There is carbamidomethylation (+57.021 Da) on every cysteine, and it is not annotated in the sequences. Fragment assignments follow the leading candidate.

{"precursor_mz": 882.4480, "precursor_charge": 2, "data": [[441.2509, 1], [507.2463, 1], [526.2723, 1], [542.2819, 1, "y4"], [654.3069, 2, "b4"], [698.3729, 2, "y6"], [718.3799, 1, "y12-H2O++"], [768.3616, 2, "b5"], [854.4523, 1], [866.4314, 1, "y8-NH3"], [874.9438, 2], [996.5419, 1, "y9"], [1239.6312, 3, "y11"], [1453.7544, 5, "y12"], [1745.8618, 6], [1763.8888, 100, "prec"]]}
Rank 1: FYK[+86.0368]ENLGQGVMVHR, 0.40 / other, 0.60

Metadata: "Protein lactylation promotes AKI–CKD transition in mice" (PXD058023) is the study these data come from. Source species: Mus musculus. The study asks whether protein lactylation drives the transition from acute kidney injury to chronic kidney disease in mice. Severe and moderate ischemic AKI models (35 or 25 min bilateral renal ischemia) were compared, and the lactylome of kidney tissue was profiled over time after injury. Experimental condition: material: kidney. The proteins were cleaved with trypsin. What were the spectra measured on? timsTOF Pro. Fragment peaks have been charge-reduced to 1+ wherever their charge could be determined.